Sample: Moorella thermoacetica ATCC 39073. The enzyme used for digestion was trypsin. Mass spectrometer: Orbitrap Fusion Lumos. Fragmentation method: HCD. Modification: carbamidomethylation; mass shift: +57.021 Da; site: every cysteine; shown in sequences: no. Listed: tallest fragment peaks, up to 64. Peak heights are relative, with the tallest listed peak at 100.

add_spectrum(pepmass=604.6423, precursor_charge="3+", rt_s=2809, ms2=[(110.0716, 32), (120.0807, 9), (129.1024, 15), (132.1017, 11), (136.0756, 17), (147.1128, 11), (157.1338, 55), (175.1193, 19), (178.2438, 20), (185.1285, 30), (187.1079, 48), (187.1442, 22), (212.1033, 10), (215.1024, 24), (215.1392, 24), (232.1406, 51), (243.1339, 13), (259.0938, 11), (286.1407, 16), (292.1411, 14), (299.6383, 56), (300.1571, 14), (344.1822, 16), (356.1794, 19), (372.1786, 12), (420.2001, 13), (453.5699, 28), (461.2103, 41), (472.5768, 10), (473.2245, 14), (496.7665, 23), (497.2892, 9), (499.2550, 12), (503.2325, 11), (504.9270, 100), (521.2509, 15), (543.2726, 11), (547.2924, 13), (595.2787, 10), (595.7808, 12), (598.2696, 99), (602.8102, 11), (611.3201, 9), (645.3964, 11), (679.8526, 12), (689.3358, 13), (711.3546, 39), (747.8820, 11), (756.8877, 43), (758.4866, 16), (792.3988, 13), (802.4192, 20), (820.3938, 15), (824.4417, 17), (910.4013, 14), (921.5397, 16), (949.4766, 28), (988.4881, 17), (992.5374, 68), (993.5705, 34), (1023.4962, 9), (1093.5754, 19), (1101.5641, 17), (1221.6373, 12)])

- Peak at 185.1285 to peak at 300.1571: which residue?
  For a gap of 115.0286, the match is aspartate (D), with residue mass 115.0269.

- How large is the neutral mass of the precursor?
  From (m/z − 1.00728) × 3 we get 1810.905 Da.

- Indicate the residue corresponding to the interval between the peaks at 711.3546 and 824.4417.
  The spacing comes out at 113.0871. That corresponds to leucine or isoleucine (L/I), residue mass 113.0841.

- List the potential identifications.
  {"ALDPGHQTPALIHNDGR": "99%"}

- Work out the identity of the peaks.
  imm(H) 110.0716; a_2 157.1338; y_1 175.1193; b_2 185.1285; y_2 232.1406; int. PGH 292.1411; y_5++ 299.6383; b_3 300.1571; y_6++ 356.1794; int. PGHQ 420.2001; y_4 461.2103; y_9++ 496.7665; y_14+++ 504.9270; int. PGHQT 521.2509; y_15+++ 543.2726; y_10++ 547.2924; y_5 598.2696; y_11-NH3++ 602.8102; y_11++ 611.3201; y_12++ 679.8526; y_6 711.3546; y_14-H2O++ 747.8820; y_14++ 756.8877; a_8 792.3988; b_8 820.3938; y_7 824.4417; b_10 988.4881; y_9 992.5374; y_10 1093.5754; b_11 1101.5641; y_11 1221.6373